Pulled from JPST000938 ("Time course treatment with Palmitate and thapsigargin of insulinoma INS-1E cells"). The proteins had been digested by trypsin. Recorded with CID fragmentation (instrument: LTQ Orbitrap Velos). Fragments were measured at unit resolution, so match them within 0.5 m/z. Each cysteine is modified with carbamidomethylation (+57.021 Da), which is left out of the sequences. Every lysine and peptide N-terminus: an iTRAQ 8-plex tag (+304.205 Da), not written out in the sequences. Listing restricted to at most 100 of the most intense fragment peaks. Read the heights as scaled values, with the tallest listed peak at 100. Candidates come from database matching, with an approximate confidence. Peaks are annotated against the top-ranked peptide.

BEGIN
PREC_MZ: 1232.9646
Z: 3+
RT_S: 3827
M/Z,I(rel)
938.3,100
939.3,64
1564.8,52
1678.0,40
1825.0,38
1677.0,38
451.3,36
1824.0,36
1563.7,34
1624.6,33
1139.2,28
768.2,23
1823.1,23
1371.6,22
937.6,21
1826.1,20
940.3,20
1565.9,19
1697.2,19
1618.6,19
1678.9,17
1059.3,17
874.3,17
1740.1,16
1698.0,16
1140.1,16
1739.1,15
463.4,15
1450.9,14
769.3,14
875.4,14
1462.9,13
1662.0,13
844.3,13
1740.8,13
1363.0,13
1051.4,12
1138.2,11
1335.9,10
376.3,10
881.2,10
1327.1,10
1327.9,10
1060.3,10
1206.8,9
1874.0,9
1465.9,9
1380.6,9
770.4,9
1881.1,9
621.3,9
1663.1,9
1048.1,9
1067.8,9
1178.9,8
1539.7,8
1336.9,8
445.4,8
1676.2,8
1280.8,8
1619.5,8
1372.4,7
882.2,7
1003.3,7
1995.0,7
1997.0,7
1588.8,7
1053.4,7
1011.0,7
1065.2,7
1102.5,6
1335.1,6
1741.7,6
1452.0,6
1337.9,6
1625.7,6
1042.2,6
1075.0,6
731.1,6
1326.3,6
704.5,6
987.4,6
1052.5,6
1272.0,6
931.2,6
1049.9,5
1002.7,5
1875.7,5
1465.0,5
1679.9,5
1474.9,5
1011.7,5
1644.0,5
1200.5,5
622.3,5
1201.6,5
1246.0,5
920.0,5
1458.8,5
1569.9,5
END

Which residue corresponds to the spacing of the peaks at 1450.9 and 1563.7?
The match is leucine or isoleucine (L/I): gap 112.8, residue mass 113.1.

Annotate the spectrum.
- y1+ +K, 451.3
- y3+ +GI, 621.3
- y4+ +M[+15.9949], 768.2
- y5+ +I, 881.2
- y6+ +G, 938.3
- y7+ +I, 1051.4
- y12+, 1588.8
- y15+ +GNN, 1874.0
- y15++, 937.6
- y16++ +F, 1011.0
- y17++ +L, 1067.8
- y20++ +EDI, 1246.0
- b1+ +A, 376.3
- b2+ +S, 463.4
- b5+ +PGN, 731.1
- b6+ +L, 844.3
- b11+, 1450.9
- b12+ +I, 1563.7
- b13+ +L, 1677.0
- b14+ +F, 1824.0
- b15+ +G, 1881.1
- b16+ +N, 1995.0
- b23++, 1380.6
- y4+ 13C, 769.3
- y6+ 13C, 939.3
- y7+ 13C, 1052.5
- b11+ 13C, 1452.0
- b13+ 13C, 1678.0
- b14+ 13C, 1825.0

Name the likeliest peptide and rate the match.
1) ASPGNLSQFEDILFGNNDM[+15.9949]STSIGIM[+15.9949]GIK: 0.99

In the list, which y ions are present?
y1, y3, y4, y5, y6, y7, y12, y15, y16, y17 and y20.

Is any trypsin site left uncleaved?
Count: 0.